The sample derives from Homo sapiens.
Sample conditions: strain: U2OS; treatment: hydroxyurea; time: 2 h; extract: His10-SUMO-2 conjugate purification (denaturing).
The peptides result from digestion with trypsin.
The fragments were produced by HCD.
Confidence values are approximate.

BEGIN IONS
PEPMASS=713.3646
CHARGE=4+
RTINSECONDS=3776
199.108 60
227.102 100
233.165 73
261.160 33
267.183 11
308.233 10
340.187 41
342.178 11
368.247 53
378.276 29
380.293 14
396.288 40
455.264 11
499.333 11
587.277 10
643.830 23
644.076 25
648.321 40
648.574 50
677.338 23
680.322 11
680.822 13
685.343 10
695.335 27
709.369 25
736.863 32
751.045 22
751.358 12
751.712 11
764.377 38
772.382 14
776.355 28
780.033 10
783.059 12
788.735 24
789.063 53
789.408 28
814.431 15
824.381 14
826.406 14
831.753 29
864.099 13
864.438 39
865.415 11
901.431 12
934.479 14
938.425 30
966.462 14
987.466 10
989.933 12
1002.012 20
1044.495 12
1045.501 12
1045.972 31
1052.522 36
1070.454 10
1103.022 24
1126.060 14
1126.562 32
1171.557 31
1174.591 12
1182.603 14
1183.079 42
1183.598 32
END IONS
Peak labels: {"677.338": "y(6)", "764.377": "y(7) +S", "901.431": "y(8) +H", "966.462": "y(16)^2", "1002.012": "y(17)^2 +A", "1052.522": "y(18)^2 +T", "1126.060": "y(19)^2 +F", "751.045": "y(19)^3", "1182.603": "y(20)^2 +L", "788.735": "y(20)^3", "831.753": "y(21)^3 +E", "864.099": "y(22)^3 +P", "261.160": "b(2) +LF", "233.165": "a(2)", "340.187": "PEL internal", "789.063": "y(20)^3+i", "864.438": "y(22)^3+i", "1126.562": "y(19)^2+i"}
First choice: LFPELFTAENLRLQYNHSGAC(+57.02)NKK
Confidence: 90%
Next best: none close
Modifications: carbamidomethylation on C21 | Monoisotopic mass: 2849.4283 Da | Matched intensity: 33% | Protein: BEN domain-containing protein 3 (BEND3, Q5T5X7) | Residues: 747-770 | Protein's organism: Homo sapiens | Measured neutral mass: 2849.429 Da | Order taken from the database: L1-F2, E9-N16, G19-K24